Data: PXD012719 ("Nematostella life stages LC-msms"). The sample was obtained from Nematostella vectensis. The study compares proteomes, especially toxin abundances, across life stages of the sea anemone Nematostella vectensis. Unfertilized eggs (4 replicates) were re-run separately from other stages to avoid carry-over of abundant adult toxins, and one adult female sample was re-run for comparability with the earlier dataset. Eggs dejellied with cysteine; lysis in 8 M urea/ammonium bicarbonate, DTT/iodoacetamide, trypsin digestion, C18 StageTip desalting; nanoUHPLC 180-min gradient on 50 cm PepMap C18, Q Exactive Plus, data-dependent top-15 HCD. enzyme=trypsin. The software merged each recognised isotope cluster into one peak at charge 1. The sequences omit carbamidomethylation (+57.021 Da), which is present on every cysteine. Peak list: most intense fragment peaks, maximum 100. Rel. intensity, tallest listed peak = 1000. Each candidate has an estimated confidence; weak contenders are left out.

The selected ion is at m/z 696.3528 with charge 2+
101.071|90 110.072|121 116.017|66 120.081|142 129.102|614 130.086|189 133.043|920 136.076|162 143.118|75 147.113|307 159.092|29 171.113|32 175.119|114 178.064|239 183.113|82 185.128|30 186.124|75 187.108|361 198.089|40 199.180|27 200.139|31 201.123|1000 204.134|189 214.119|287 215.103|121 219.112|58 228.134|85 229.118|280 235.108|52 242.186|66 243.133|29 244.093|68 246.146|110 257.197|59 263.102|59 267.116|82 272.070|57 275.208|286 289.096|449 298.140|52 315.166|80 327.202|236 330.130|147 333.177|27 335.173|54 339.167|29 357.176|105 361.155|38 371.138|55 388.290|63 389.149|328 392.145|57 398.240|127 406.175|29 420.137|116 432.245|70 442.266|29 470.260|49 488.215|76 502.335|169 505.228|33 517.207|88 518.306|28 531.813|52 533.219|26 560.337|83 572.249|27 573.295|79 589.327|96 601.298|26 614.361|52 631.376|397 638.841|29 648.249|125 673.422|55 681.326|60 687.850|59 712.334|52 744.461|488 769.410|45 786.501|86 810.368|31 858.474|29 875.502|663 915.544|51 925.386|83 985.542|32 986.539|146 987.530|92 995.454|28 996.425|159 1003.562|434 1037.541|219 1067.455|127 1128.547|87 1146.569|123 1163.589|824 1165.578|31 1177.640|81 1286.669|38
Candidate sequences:
1) DLCQMIENIKK (0.99)
Formula: C58H102N16O19S2
Theoretical neutral mass: 1390.6949 Da
Error: -2.7 ppm
Intensity explained: 63%
Backbone bonds with an ion: 10 of 10
Protein match: Caprin-1 dimerization domain-containing protein (NEMVEDRAFT_v1g245801, A7SK30)
Protein positions: 214-224
Measured neutral mass: 1390.691 Da
Explained peaks:
147.113 → y1
275.208 → y2
388.290 → y3
502.335 → y4
631.376 → y5
744.461 → y6
875.502 → y7
1003.562 → y8
1163.589 → y9
638.841 → y10++
229.118 → b2
389.149 → b3
517.207 → b4
648.249 → b5
129.102 → y1-H2O
130.086 → y1-NH3
257.197 → y2-H2O
858.474 → y7-NH3
985.542 → y8-H2O
986.539 → y8-NH3
1146.569 → y9-NH3
573.295 → y9-H2O++
371.138 → b3-H2O
201.123 → a2
361.155 → a3
200.139 → int(NI-CO)
228.134 → int(NI)
242.186 → int(IK)
243.133 → int(IE)
244.093 → int(EN)
289.096 → int(CQ)
339.167 → int(IEN-H2O)
357.176 → int(IEN)
420.137 → int(CQM)
470.260 → int(IENI)
488.215 → int(MIEN)
533.219 → int(LCQM)
101.071 → immonium Q
133.043 → immonium C(cam)